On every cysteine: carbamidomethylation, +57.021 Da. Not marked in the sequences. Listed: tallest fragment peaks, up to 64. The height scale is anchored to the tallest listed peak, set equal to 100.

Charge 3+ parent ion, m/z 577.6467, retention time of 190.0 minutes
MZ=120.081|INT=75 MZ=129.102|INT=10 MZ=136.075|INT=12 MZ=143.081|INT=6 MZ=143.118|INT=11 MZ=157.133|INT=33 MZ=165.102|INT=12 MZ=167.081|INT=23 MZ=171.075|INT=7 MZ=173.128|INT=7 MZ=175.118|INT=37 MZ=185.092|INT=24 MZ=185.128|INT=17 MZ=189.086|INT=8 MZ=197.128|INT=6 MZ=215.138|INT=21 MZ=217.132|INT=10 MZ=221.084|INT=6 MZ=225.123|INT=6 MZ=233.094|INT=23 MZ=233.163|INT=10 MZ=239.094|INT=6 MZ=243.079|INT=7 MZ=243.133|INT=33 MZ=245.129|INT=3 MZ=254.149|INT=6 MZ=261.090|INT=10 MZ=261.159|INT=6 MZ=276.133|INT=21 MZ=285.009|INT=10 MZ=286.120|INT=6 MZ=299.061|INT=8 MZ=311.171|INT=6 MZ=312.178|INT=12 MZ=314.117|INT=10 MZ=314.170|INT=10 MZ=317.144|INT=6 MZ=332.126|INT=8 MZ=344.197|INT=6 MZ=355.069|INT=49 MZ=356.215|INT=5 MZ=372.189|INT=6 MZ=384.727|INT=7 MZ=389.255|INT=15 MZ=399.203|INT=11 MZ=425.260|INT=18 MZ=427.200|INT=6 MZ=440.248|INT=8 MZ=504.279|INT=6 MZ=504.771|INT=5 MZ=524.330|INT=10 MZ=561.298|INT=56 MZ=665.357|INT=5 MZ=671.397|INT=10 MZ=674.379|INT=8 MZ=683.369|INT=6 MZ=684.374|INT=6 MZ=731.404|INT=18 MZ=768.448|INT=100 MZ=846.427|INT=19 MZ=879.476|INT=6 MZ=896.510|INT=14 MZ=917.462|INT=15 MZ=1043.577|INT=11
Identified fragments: 561.30 = y5 | 175.12 = y1 | 846.43 = y8 | 731.40 = y7 | 917.46 = y9 | 674.38 = y6 | 189.09 = b2 | 171.08 = b2-H2O | 504.28 = y4 | 317.14 = b4 | 683.37 = b8-H2O
Rank 1: STAGIGTLLADGIGDTLR 0.99
Modified residues: none; Calculated mass: 1729.9210 Da; Mass error: -1.6 ppm; Intensity explained: 19%; Cleavages seen: 9 of 17; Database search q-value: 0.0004; Order not shown by the fragments: S1-T2, A3-G4, I5-L9, D15-L17

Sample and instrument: The sample: organism: cyanobacterial consortium (Candidatus Phormidium alkaliphilum with heterotrophic bacteria); material: cell pellet; treatment: 13C-bicarbonate (2% 13C); setting: stirred photobioreactor, 16:8 h light:dark. Proteins were digested with trypsin. Spectra from Q Exactive, fragmentation method HCD.